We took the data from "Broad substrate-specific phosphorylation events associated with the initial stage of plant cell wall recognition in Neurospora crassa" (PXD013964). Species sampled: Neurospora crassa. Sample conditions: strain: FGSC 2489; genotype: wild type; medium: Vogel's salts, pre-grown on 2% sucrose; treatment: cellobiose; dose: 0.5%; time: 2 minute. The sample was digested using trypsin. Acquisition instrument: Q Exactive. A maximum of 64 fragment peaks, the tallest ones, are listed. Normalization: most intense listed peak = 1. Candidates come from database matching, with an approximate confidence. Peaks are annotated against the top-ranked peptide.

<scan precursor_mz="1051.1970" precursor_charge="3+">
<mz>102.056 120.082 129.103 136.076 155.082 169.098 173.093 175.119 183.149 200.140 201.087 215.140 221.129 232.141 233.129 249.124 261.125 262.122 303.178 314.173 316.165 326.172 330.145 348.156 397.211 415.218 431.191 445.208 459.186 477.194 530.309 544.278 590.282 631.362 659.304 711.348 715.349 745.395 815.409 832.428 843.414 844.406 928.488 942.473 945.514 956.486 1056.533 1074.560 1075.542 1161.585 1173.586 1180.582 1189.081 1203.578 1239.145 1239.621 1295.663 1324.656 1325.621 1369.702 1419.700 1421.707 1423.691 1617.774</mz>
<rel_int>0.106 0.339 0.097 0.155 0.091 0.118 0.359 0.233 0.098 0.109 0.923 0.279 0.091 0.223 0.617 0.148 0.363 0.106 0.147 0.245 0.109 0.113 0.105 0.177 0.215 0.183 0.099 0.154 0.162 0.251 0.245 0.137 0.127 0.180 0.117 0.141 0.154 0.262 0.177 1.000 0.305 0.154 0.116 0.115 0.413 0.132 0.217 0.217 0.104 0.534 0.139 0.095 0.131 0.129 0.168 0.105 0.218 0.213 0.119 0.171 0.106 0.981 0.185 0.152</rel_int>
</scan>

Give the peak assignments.
175.12 y1 +R
232.14 y2 +G
303.18 y3 +A
530.31 y5 +NL
631.36 y6 +T
745.40 y7 +N
832.43 y8 +S
945.51 y9 +I
1074.56 y10 +E
1161.59 y11 +S
1324.66 y12 +Y
1421.71 y13 +P
711.35 y13²⁺
1189.08 y21²⁺
1295.66 y23²⁺ +NV
1419.70 y25²⁺ +TF
201.09 b2 +AE
314.17 b3 +L
415.22 b4 +T
1173.59 b10
1617.77 b14
815.41 y8-NH3
928.49 y9-NH3
1056.53 y10-H2O
1180.58 y21-NH3²⁺
397.21 b4-H2O
544.28 b5-H2O
659.30 b6-NH3
173.09 a2
169.10 internal PA
215.14 internal LT
221.13 internal TF-CO
233.13 internal PY-CO
249.12 internal TF
261.13 internal PY
316.17 internal PAF
330.15 internal AFE-H2O
348.16 internal AFE
445.21 internal PAFE
590.28 internal PYSEI
102.06 imm E
120.08 imm F
136.08 imm Y

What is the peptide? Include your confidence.
AELTFNVQNRPAFEIPYSEISNTNLAGR
Posterior probability: 99%

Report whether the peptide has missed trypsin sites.
There are none.

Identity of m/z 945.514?
The ion at m/z 945.514 is y9, corresponding to the last 9 residues (ISNTNLAGR), charge 1+.